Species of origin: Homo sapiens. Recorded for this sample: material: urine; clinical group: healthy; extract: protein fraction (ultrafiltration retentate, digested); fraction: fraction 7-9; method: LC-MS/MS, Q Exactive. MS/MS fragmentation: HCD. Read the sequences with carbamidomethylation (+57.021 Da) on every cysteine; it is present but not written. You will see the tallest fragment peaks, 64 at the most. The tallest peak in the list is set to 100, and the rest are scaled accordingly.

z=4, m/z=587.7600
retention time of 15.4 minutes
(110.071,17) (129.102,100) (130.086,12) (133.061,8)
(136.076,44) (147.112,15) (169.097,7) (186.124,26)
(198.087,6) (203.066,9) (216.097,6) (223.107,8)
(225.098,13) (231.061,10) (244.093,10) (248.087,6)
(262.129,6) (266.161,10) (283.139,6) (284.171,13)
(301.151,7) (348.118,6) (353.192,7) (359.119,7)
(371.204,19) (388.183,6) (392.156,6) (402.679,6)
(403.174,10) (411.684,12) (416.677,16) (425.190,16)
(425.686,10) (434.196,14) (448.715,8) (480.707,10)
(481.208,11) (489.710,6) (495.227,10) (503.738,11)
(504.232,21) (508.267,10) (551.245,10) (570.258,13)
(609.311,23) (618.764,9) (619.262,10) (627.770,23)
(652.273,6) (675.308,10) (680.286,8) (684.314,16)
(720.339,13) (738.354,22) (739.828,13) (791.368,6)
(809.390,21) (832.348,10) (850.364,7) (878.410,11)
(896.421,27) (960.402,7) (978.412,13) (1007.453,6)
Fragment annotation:
110.071: imm(H)
129.102: y1-18
130.086: y1-17
136.076: imm(Y)
147.112: y1
198.087: internal-SQ-18
203.066: internal-DS
216.097: internal-SQ
225.098: internal-HS
231.061: internal-DD
244.093: internal-DQ
266.161: y2-18
284.171: y2
353.192: y3-18
359.119: internal-DDQ
371.204: y3
448.715: y8^2
503.738: y9-18^2
504.232: y9-17^2
508.267: y4
570.258: y10^2
609.311: y5
618.764: y11-18^2
619.262: y11-17^2
627.770: y11^2
675.308: y12-18^2
684.314: y12^2
720.339: y6-18
738.354: y6
739.828: y13-17^2
809.390: y7
878.410: y8-18
896.421: y8
1007.453: y9-17
Plausible peptides:
* (+42.01)-KDSYETSQLDDQSAETHSHK | almost certain, 98%
Elemental formula: C96H146N28O41
Calculated monoisotopic mass: 2347.0200 Da
Precursor mass error: -3.9 ppm
Species: Homo sapiens
Observed mass: 2347.011 Da
Stretches of unproven order: K1-Q8, D11-Q12